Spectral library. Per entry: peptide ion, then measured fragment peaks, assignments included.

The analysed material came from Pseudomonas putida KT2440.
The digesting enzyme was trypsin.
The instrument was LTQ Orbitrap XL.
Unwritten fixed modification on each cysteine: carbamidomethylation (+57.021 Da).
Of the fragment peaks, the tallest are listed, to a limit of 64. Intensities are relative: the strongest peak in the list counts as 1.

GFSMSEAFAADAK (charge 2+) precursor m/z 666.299
| 110.071 | 0.05 |
| 120.081 | 0.80 | = imm. F
| 129.102 | 0.32 | = y1-H2O
| 136.075 | 0.38 |
| 143.082 | 0.10 | = internal-AA
| 147.112 | 0.16 | = y1
| 175.119 | 0.05 |
| 177.102 | 1.00 | = a2
| 185.128 | 0.05 |
| 191.084 | 0.16 |
| 205.097 | 0.41 | = b2
| 218.150 | 0.19 | = y2
| 235.144 | 0.19 |
| 263.139 | 0.20 |
| 274.118 | 0.25 | = b3-H2O
| 292.129 | 0.58 | = b3
| 333.177 | 0.04 | = y3
| 404.216 | 0.16 | = y4
| 475.250 | 0.16 | = y5
| 622.317 | 0.31 | = y6
| 693.360 | 0.33 | = y7
| 822.404 | 0.05 | = y8
| 909.428 | 0.73 | = y9
| 1040.477 | 0.05 | = y10
| 1127.500 | 0.23 | = y11
Est. probability: 0.99

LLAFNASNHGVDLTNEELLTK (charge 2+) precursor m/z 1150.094
| 227.175 | 0.22 | = b2
| 248.159 | 0.57 | = y2
| 361.245 | 0.28 | = y3
| 474.326 | 0.22 | = y4
| 506.258 | 0.50 |
| 913.436 | 0.24 | = b17++
| 968.488 | 0.18 | = b9
| 969.504 | 0.07 |
| 1001.488 | 0.06 | = y18++
| 1037.013 | 0.24 | = y19++
| 1037.500 | 0.14 |
| 1060.578 | 0.13 | = y9
| 1124.568 | 0.14 | = b11
| 1141.085 | 0.30 | = precursor-H2O++
| 1141.580 | 1.00 | = precursor-NH3++
| 1175.615 | 0.13 | = y10
| 1239.612 | 0.23 | = b12
| 1331.703 | 0.44 | = y12
| 1352.693 | 0.15 | = b13
| 1468.757 | 0.23 | = y13
| 1553.777 | 0.12 |
| 1554.792 | 0.23 |
| 1669.842 | 0.16 | = y15
| 1825.851 | 0.06 | = b17
| 2052.063 | 0.07 | = b19
Est. probability: 0.99

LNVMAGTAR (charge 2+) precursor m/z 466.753
| 70.066 | 0.25 |
| 72.081 | 0.32 | = imm. V
| 86.097 | 0.97 | = imm. L/I
| 110.072 | 0.06 |
| 129.102 | 0.07 |
| 175.119 | 0.11 | = y1
| 183.113 | 0.17 |
| 200.139 | 0.03 | = a2
| 201.123 | 0.13 |
| 211.108 | 0.12 | = b2-NH3
| 228.134 | 1.00 | = b2
| 235.119 | 0.25 |
| 274.188 | 0.38 |
| 305.178 | 0.07 |
| 327.201 | 0.11 | = b3
| 353.703 | 0.19 |
| 361.702 | 0.03 |
| 365.216 | 0.06 |
| 404.224 | 0.14 | = y4
| 423.233 | 0.10 |
| 472.289 | 0.33 |
| 475.262 | 0.50 | = y5
| 606.303 | 0.71 | = y6
| 705.371 | 0.47 | = y7
| 706.394 | 0.19 |
| 819.416 | 0.03 | = y8
Est. probability: 0.99

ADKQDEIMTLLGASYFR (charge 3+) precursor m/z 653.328
| 173.128 | 0.07 |
| 175.119 | 0.06 | = y1
| 187.144 | 0.02 |
| 215.085 | 0.04 |
| 305.160 | 0.01 | = y2-NH3
| 480.255 | 0.04 |
| 485.252 | 0.03 | = y3
| 507.730 | 0.06 | = b9-H2O++
| 516.731 | 0.01 | = b9++
| 550.273 | 0.01 |
| 572.281 | 0.12 | = y4
| 611.298 | 0.07 |
| 643.321 | 0.14 | = y5
| 687.294 | 0.05 | = b6
| 700.340 | 1.00 | = y6
| 800.374 | 0.12 | = b7
| 813.424 | 0.35 | = y7
| 926.498 | 0.05 | = y8
| 1014.453 | 0.12 | = b9-H2O
| 1027.548 | 0.05 | = y9
| 1032.476 | 0.08 | = b9
| 1145.555 | 0.05 | = b10
Est. probability: 0.99

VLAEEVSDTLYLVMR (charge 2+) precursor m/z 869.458
| 185.164 | 0.45 | = a2
| 201.086 | 0.21 | = internal-AE
| 213.159 | 0.56 | = b2
| 259.092 | 0.03 | = internal-EE
| 284.195 | 0.19 | = b3
| 306.158 | 0.12 | = y2
| 330.129 | 0.27 | = internal-AEE
| 405.225 | 0.07 | = y3
| 413.239 | 0.03 | = b4
| 429.197 | 0.06 | = internal-AEEV
| 443.212 | 0.06 | = internal-LAEE
| 518.311 | 0.08 | = y4
| 542.278 | 0.12 | = b5
| 681.376 | 0.16 | = y5
| 794.451 | 0.03 | = y6
| 895.502 | 0.21 | = y7
| 1010.527 | 0.21 | = y8
| 1097.562 | 1.00 | = y9
| 1196.634 | 0.49 | = y10
| 1325.669 | 0.35 | = y11
| 1454.712 | 0.24 | = y12
| 1525.748 | 0.37 | = y13
Est. probability: 0.99